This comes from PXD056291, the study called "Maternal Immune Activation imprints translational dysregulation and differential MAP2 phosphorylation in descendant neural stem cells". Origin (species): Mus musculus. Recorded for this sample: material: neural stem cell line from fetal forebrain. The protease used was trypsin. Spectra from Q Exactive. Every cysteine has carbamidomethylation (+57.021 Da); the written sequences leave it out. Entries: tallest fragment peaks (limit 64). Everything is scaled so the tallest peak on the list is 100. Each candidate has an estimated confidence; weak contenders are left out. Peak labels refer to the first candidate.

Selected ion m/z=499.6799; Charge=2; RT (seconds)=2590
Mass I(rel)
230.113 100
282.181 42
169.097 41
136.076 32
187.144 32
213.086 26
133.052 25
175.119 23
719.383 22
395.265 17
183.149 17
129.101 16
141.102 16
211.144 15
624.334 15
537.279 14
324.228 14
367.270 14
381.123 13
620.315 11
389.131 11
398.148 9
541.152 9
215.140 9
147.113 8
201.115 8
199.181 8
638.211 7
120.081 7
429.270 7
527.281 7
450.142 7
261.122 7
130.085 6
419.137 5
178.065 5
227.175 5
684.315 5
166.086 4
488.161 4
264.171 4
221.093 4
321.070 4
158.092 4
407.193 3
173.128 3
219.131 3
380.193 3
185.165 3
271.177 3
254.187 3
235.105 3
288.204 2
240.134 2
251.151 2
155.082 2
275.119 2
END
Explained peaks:
y2 230.113
b2 221.093
b3 381.123
b4 541.152
b5 638.211
y2-NH3 213.086
CPM internal 389.131
immonium Y 136.076
Likeliest peptide: YGCCPMPN
Certainty: 0.95
Not ruled out: none
Modified residues: only the fixed ones | Formula: C40H59N11O13S3 | Precursor error: -0.3 ppm | Bond coverage: 5 of 7 | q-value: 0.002 | Source protein: Progranulin (Grn, P28798) | Observed mass: 997.345 Da | Specificity: one end was not made by the enzyme | Order not shown by the fragments: Y1-G2, P7-N8